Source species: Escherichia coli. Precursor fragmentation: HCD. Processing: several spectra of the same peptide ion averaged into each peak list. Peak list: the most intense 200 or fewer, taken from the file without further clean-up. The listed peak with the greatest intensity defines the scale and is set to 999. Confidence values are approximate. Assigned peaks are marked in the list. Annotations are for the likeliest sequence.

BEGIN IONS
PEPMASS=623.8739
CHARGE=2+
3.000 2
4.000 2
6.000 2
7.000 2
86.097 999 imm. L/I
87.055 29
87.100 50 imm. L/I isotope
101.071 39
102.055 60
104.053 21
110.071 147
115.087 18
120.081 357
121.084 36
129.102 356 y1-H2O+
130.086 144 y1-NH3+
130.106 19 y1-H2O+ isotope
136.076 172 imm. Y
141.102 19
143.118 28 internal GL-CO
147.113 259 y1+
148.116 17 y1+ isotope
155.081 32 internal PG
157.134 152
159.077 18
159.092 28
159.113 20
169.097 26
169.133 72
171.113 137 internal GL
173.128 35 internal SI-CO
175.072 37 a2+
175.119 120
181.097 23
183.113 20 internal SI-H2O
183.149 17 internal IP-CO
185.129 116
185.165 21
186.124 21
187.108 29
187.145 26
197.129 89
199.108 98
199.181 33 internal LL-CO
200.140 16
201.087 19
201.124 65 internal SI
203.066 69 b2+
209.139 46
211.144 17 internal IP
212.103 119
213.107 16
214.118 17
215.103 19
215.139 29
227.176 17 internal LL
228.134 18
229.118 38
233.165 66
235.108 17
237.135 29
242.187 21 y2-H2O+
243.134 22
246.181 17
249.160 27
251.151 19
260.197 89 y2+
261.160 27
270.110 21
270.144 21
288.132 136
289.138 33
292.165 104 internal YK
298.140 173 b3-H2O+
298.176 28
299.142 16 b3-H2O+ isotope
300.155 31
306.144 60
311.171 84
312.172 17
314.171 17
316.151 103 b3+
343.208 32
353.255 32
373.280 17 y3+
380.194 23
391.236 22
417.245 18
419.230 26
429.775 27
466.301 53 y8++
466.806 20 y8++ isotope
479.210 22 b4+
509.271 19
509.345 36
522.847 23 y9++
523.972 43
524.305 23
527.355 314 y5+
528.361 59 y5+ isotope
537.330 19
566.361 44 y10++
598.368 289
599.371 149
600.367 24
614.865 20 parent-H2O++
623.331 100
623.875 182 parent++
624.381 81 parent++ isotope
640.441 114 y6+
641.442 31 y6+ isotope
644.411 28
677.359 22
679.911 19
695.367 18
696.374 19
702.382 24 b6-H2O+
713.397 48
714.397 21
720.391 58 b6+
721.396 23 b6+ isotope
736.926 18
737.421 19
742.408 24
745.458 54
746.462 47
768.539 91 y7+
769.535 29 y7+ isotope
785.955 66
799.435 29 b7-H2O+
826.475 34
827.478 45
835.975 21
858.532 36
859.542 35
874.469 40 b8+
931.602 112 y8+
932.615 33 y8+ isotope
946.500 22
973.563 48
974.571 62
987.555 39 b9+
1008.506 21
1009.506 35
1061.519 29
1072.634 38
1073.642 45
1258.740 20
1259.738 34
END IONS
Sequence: DSIYKIPGLLK (99%)
Modifications: none
Chemical formula: C59H99N13O16
Calculated monoisotopic mass: 1245.7333 Da
Explained intensity: 50%
Bonds covered: 9 of 10
Protein's organism: Escherichia coli
Order taken from the database: P7-G8